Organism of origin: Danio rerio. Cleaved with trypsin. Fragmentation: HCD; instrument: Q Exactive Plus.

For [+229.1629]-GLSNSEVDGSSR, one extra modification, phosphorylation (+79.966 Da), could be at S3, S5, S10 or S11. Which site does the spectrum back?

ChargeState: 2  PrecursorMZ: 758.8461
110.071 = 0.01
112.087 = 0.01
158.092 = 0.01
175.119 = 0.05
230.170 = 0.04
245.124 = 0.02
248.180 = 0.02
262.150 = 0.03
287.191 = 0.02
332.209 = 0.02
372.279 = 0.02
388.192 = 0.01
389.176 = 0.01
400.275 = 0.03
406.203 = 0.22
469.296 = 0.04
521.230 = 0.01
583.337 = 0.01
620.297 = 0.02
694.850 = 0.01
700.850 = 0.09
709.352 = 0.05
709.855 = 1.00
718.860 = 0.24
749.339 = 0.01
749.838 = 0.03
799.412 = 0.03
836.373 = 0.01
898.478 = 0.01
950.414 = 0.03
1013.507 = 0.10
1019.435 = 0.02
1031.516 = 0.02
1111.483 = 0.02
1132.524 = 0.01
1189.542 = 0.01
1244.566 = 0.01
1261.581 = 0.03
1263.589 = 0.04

Modified at S3: [+229.1629]-GLS[+79.9663]NSEVDGSSR. The ions y8 at 836.373 and y9 at 950.414 fit S3 and not S5. y4 at 406.203, y9 at 950.414 and b8 at 1111.483 can be explained by S3 but not by S10. The assignment to S3 agrees with y2 at 262.150, y4 at 406.203 and y9 at 950.414, while the assignment to S11 does not.

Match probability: 0.99
Fragment matches: 112.09: imm. R-NH3; 158.09: y1-NH3; 175.12: y1; 230.17: tag ion; 245.12: y2-NH3; 262.15: y2; 287.19: b1; 372.28: a2; 388.19: y4-H2O; 389.18: y4-NH3; 400.28: b2; 406.20: y4; 469.30: b3-H3PO4; 521.23: y5; 583.34: b4-H3PO4; 620.30: y6; 709.86: prec-H3PO4²⁺; 749.34: y7; 749.84: prec-H2O²⁺; 799.41: b6-H3PO4; 836.37: y8; 898.48: b7-H3PO4; 950.41: y9; 1013.51: b8-H3PO4; 1019.44: y10-H3PO4; 1111.48: b8; 1132.52: y11-H3PO4